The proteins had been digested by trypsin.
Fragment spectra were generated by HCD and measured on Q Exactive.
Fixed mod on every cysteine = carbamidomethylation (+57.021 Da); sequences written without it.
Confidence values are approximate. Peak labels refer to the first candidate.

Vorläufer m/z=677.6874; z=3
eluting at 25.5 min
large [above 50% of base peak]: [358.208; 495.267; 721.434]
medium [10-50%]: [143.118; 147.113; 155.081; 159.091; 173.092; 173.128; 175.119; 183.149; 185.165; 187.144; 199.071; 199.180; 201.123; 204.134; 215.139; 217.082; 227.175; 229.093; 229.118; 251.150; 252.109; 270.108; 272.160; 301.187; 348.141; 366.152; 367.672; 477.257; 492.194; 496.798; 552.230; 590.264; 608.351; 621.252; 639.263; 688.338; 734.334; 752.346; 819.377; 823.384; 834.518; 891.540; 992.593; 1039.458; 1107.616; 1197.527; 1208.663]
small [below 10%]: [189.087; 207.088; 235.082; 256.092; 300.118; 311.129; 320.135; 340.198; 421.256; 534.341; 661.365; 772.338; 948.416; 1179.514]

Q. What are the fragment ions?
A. 358.208 (y4) | 495.267 (y5) | 721.434 (y7) | 752.346 (b6) | 621.252 (b5-H2O) | 252.109 (b2) | 639.263 (b5) | 608.351 (y6) | 823.384 (b7) | 891.540 (y9) | 301.187 (y3) | 159.091 (imm W) | 217.082 (internal TD) | 147.113 (y1) | 1197.527 (b11) | 992.593 (y10) | 734.334 (b6-H2O) | 201.123 (internal SL) | 199.180 (internal IL-CO) | 348.141 (b3-H2O) | 552.230 (b4) | 155.081 (internal GP) | 1107.616 (y11) | 834.518 (y8) | 173.128 (internal SL-CO) | 367.672 (b6-H2O^2+) | 227.175 (internal IL) | 199.071 (internal TD-H2O) | 366.152 (b3) | 1208.663 (y12) | 173.092 (internal AT) | 590.264 (b11-H2O^2+) | 1039.458 (b9) | 229.093 (internal NN) | 496.798 (y10^2+) | 251.150 (internal LH) | 272.160 (internal SLA) | 204.134 (y2) | 320.135 (b5^2+) | 311.129 (b5-H2O^2+) | 189.087 (internal TD-CO) | 421.256 (internal LLHG) | 235.082 (b2-NH3) | 340.198 (y4-H2O) | 1179.514 (b11-H2O)

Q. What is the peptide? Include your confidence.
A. {"HNNWSLATDTGILLHGPGK": "99%"}

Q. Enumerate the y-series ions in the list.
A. y1, y2, y3, y4, y5, y6, y7, y8, y9, y10, y11 and y12.

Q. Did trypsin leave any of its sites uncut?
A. Missed cleavages: none.

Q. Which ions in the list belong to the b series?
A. b2, b3, b4, b5, b6, b7, b9 and b11.